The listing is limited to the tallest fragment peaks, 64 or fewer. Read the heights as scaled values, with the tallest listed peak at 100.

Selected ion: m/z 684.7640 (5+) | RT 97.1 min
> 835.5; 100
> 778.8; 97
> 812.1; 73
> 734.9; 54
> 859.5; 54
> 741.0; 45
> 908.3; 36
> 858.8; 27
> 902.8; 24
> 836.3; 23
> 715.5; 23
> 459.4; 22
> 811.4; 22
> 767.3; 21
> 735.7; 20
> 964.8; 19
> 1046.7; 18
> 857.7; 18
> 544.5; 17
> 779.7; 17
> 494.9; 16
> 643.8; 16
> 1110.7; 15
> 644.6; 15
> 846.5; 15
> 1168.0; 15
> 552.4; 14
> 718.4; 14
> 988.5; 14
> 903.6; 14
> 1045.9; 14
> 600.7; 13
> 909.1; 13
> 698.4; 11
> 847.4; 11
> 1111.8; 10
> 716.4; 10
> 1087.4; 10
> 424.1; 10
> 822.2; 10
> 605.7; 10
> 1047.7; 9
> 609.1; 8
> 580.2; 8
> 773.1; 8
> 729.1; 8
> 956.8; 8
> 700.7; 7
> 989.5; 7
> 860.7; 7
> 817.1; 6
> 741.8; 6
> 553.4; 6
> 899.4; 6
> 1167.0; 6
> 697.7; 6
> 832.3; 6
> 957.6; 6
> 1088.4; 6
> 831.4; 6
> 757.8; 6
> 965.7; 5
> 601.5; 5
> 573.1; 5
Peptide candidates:
1) VGAGAPVYMAAVLEYLTAEILELAGNAARDN[+0.9840]KK | 35%
2) VGAGAPVYMAAVLEYLTAEILELAGN[+0.9840]AARDNKK | 35%
3) VGAGAPVYMAAVLEYLTAEILELAGNAAR[+0.9840]DNKK | 5%
Localization is not certain.
Measured neutral mass: 3418.784 Da
Peak annotations, taking the likeliest candidate:
> 835.5; 100 "y23^3"
> 778.8; 97 "y21^3"
> 812.1; 73 "?"
> 734.9; 54 "?"
> 859.5; 54 "?"
> 741.0; 45 "y20^3"
> 908.3; 36 "y17^2"
> 858.8; 27 "?"
> 902.8; 24 "?"
> 836.3; 23 "?"
> 715.5; 23 "b8"
> 459.4; 22 "y8^2 or b10^2"
> 811.4; 22 "?"
> 767.3; 21 "?"
> 735.7; 20 "?"
> 964.8; 19 "y18^2"
> 1046.7; 18 "?"
> 857.7; 18 "y16^2"
> 544.5; 17 "?"
> 779.7; 17 "?"
> 494.9; 16 "?"
> 643.8; 16 "?"
> 1110.7; 15 "y20^2"
> 644.6; 15 "?"
> 846.5; 15 "b9"
> 1168.0; 15 "?"
> 552.4; 14 "b7"
> 718.4; 14 "?"
> 988.5; 14 "b11"
> 903.6; 14 "?"
> 1045.9; 14 "y19^2 or y29^3"
> 600.7; 13 "?"
> 909.1; 13 "?"
> 698.4; 11 "?"
> 847.4; 11 "?"
> 1111.8; 10 "?"
> 716.4; 10 "b8 13C"
> 1087.4; 10 "b12"
> 424.1; 10 "?"
> 822.2; 10 "y15^2"
> 605.7; 10 "?"
> 1047.7; 9 "?"
> 609.1; 8 "?"
> 580.2; 8 "?"
> 773.1; 8 "?"
> 729.1; 8 "?"
> 956.8; 8 "?"
> 700.7; 7 "?"
> 989.5; 7 "b11 13C"
> 860.7; 7 "?"
> 817.1; 6 "?"
> 741.8; 6 "?"
> 553.4; 6 "b7 13C"
> 899.4; 6 "?"
> 1167.0; 6 "y21^2"
> 697.7; 6 "?"
> 832.3; 6 "?"
> 957.6; 6 "?"
> 1088.4; 6 "b12 13C"
> 831.4; 6 "?"
> 757.8; 6 "?"
> 965.7; 5 "?"
> 601.5; 5 "?"
> 573.1; 5 "?"

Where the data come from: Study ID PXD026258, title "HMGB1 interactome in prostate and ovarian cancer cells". Organism(s): Homo sapiens. Recorded for this sample: material: cancer cells. Digestion enzyme: trypsin. The peptide ions were fragmented by CID; the mass spectrometer was LTQ Orbitrap Velos. Fragment m/z values are accurate only to about 0.5.